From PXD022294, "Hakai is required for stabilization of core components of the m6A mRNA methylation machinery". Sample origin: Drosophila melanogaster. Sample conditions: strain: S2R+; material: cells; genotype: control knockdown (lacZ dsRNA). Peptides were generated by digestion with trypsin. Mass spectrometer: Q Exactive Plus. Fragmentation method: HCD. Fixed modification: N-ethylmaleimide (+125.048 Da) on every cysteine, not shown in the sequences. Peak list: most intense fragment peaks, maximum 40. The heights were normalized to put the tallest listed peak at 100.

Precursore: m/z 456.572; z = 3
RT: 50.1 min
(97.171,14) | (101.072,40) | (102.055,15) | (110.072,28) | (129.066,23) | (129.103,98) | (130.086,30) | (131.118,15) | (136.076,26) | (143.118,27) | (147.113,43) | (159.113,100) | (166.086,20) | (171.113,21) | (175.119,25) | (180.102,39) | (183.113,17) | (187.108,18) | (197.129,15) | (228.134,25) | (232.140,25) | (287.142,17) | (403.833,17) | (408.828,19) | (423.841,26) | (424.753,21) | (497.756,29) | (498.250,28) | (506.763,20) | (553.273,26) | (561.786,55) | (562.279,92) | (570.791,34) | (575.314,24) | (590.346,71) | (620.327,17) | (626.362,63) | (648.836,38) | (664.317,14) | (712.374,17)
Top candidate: AGVQQTAHTIQ[Deamidated]GR
How sure: 95%
PTMs: deamidation on Q11
Calculated mass: 1366.6953 Da
Bond coverage: 8 of 12
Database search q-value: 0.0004
From protein: Vinculin (Vinc, O46037)
Protein's organism: Drosophila melanogaster
Measured neutral mass: 1366.694 Da
What each peak is:
(97.171,14) [n/a] | (101.072,40) [a2] | (102.055,15) [n/a] | (110.072,28) [Imm-H] | (129.066,23) [b2] | (129.103,98) [n/a] | (130.086,30) [n/a] | (131.118,15) [n/a] | (136.076,26) [n/a] | (143.118,27) [n/a] | (147.113,43) [n/a] | (159.113,100) [n/a] | (166.086,20) [n/a] | (171.113,21) [n/a] | (175.119,25) [y1] | (180.102,39) [n/a] | (183.113,17) [n/a] | (187.108,18) [n/a] | (197.129,15) [n/a] | (228.134,25) [b3] | (232.140,25) [y2] | (287.142,17) [n/a] | (403.833,17) [n/a] | (408.828,19) [n/a] | (423.841,26) [n/a] | (424.753,21) [n/a] | (497.756,29) [y9-H2O^2] | (498.250,28) [y9-NH3^2] | (506.763,20) [y9^2] | (553.273,26) [n/a] | (561.786,55) [y10-H2O^2] | (562.279,92) [y10-NH3^2] | (570.791,34) [y10^2] | (575.314,24) [y5] | (590.346,71) [n/a] | (620.327,17) [y11^2] | (626.362,63) [n/a] | (648.836,38) [y12^2] | (664.317,14) [n/a] | (712.374,17) [y6]